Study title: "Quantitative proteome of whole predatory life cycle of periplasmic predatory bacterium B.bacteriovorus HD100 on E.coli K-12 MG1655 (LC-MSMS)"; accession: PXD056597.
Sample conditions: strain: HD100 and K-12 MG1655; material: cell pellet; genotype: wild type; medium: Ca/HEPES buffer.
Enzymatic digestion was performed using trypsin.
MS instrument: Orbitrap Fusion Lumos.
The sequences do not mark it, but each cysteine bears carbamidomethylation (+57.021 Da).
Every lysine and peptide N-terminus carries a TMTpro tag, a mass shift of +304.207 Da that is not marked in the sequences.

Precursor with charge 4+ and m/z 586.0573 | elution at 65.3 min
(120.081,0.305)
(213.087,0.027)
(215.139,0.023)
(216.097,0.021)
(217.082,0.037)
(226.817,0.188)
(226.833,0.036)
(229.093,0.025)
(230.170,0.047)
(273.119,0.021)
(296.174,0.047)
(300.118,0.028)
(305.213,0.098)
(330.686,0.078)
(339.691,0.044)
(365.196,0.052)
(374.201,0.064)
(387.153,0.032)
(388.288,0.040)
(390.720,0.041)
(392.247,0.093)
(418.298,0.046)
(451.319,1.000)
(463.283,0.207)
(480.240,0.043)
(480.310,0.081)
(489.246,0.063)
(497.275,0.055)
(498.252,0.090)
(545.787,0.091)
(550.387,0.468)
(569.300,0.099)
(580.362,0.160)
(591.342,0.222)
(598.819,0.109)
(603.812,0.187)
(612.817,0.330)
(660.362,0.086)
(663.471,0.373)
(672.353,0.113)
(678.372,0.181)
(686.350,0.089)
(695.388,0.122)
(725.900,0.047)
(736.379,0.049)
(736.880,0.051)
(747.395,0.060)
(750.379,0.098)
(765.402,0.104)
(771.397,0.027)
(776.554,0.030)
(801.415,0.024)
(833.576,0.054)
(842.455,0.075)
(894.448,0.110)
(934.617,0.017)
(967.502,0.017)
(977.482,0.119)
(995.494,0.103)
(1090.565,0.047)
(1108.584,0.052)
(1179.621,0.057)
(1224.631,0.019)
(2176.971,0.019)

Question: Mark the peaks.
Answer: y1 +K = 451.32, y2 +E = 580.36, y3 +D = 695.39, y4 +F = 842.46, b4(2+) = 390.72, b6(2+) +NV = 497.28, b8(2+) +SG = 569.30, b9 +S = 1224.63, b9(2+) = 612.82, b10(2+) +F = 686.35, b11(2+) +Q = 750.38, b9-H2O(2+) = 603.81, imm. F = 120.08, tag ion = 305.21

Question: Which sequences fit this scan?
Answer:
#1 GRFDNVSGSFQFDEK | 99%
Likely co-fragmented peptide: SAQSSETIANNTGILVK, charge 4, m/z 586.09; its peaks: b2 = 463.28, y2 = 550.39, b3 = 591.34, y3 = 663.47, b4 = 678.37, b5 = 765.40, y4 = 776.55, y5 = 833.58, b6 = 894.45, b7 = 995.49, b8 = 1108.58, b9 = 1179.62